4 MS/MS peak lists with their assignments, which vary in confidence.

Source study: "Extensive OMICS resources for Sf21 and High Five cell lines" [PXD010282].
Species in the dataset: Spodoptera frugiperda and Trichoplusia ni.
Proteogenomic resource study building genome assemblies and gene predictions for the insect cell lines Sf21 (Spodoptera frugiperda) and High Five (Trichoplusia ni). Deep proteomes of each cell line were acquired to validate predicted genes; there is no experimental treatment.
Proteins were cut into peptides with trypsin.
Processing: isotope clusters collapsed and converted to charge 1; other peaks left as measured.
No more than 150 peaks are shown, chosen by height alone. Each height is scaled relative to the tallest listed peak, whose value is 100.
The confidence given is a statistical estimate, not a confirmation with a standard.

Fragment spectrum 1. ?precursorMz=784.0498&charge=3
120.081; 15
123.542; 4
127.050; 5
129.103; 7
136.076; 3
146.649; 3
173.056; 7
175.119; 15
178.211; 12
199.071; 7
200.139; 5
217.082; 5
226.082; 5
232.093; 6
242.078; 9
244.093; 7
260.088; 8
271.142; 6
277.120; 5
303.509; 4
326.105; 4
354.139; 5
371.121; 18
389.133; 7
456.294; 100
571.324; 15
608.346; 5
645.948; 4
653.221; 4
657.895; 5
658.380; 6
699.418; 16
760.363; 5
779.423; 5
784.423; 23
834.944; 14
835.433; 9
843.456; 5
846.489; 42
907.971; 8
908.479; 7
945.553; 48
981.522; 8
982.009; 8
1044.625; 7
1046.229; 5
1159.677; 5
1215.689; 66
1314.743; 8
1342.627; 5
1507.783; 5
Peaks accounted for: 120.081 -> imm(F) | 173.056 -> b2 | 175.119 -> y1 | 199.071 -> int(SE-H2O) | 217.082 -> int(SE) | 226.082 -> int(NE-H2O) | 232.093 -> a3 | 242.078 -> b3-H2O | 244.093 -> int(NE) | 260.088 -> b3 | 271.142 -> int(VGN) | 277.120 -> int(EF) | 371.121 -> b4-H2O | 389.133 -> b4 | 456.294 -> y4 | 571.324 -> y5 | 608.346 -> y11²⁺ | 699.418 -> y6 | 779.423 -> y14²⁺ | 834.944 -> y15-NH3²⁺ | 843.456 -> y15²⁺ | 846.489 -> y7 | 907.971 -> y16²⁺ | 908.479 -> y16²⁺ isotope | 945.553 -> y8 | 981.522 -> y17²⁺ | 1044.625 -> y9 | 1215.689 -> y11 | 1314.743 -> y12
Call: N[Deamidated]GSEFEQNEVGNVVFKDPIAR
Reliability: confident, 98%
Precursor error: +1.6 ppm
Stretches of unproven order: N1-G2, N8-E9, G11-N12, P18-A20

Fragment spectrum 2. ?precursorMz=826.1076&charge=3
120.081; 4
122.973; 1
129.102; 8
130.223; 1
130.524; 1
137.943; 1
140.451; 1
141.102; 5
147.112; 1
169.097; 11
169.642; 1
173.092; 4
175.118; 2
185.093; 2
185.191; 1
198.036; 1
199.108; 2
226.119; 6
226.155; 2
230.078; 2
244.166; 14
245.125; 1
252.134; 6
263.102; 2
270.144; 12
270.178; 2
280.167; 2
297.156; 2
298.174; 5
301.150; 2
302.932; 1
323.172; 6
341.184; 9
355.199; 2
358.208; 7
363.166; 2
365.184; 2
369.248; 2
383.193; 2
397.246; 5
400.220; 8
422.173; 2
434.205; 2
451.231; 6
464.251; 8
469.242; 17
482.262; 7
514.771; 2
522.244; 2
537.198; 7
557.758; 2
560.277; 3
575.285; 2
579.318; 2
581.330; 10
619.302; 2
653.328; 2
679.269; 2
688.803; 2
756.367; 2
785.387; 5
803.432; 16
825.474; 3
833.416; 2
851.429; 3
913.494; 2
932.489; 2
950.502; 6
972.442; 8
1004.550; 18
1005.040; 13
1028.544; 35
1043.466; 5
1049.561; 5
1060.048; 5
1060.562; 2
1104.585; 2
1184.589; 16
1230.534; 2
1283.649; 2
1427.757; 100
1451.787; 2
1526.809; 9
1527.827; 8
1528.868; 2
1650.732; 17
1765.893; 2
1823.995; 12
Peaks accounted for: 120.081 -> imm(F) | 129.102 -> y1-H2O | 141.102 -> a2 | 147.112 -> y1 | 169.097 -> b2 | 173.092 -> int(AT) | 185.093 -> int(PS) | 199.108 -> int(PT) | 226.119 -> int(QP) | 226.155 -> y2-H2O | 244.166 -> y2 | 252.134 -> b3-H2O | 270.144 -> b3 | 297.156 -> int(AQP) | 301.150 -> int(TAQ) | 323.172 -> b4-H2O | 341.184 -> b4 | 355.199 -> y3-H2O | 383.193 -> int(PSPT) | 397.246 -> int(PTVV) | 400.220 -> int(PSSK) | 451.231 -> b5-H2O | 469.242 -> b5 | 482.262 -> int(PSPTV) | 514.771 -> y9²⁺ | 560.277 -> int(PFSVE) | 581.330 -> int(PSPTVV) | 653.328 -> b7 | 803.432 -> y7 | 833.416 -> b9-H2O | 851.429 -> b9 | 913.494 -> y8-H2O | 932.489 -> b10-H2O | 950.502 -> b10 | 1004.550 -> y19²⁺ | 1028.544 -> y9 | 1049.561 -> b11 | 1060.048 -> y20-NH3²⁺ | 1427.757 -> y13 | 1526.809 -> y14 | 1823.995 -> y17
Call: PATAQPSPTVVPSSKPQPFSVEPK
Reliability: confident, 99%
Precursor error: +0.0 ppm
Stretches of unproven order: P1-A2, P6-S7, P8-T9, P12-K15, P16-Q17, P18-E22

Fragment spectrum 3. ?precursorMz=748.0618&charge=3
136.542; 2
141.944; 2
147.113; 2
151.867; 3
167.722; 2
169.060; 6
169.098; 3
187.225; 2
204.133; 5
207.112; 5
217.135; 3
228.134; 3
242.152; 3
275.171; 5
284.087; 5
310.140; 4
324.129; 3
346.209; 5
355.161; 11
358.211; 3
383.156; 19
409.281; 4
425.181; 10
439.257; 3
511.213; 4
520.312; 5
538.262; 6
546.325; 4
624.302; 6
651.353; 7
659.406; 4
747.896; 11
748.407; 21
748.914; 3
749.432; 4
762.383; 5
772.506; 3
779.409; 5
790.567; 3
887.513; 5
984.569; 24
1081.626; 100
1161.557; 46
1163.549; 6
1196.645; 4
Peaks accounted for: 147.113 -> y1 | 169.060 -> b2 | 204.133 -> y2 | 228.134 -> int(VQ) | 242.152 -> int(QL) | 275.171 -> y3 | 284.087 -> b3 | 310.140 -> int(DPP) | 324.129 -> int(HAD) | 346.209 -> y4 | 355.161 -> a4 | 383.156 -> b4 | 425.181 -> int(THAD) | 439.257 -> int(PDLL) | 511.213 -> b5 | 546.325 -> y6 | 624.302 -> b6 | 659.406 -> y7 | 887.513 -> y9 | 984.569 -> y10 | 1081.626 -> y11 | 1161.557 -> b11 | 1196.645 -> y12
Call: AN[Ammonia-loss]DVQLLTHADPPDLLSIAAGK
Reliability: likely, 75%
Alternative assignments: none of these, unlikely, 25%

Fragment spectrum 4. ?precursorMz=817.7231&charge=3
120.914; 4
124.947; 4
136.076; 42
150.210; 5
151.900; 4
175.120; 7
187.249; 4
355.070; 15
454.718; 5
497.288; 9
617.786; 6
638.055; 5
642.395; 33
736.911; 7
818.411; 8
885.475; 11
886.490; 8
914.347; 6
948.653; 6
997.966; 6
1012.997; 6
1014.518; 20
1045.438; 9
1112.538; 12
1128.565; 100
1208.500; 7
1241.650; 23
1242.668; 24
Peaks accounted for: 136.076 -> imm(Y) | 175.120 -> y1 | 642.395 -> y5 | 885.475 -> y7 | 1014.518 -> y8 | 1045.438 -> b11 | 1128.565 -> y9 | 1208.500 -> b12 | 1241.650 -> y10
Call: IPSSAASDDSNYINENEPEIKR selected as M+2
Reliability: probable, 90%
Stretches of unproven order: I1-N11, N16-E17, P18-K21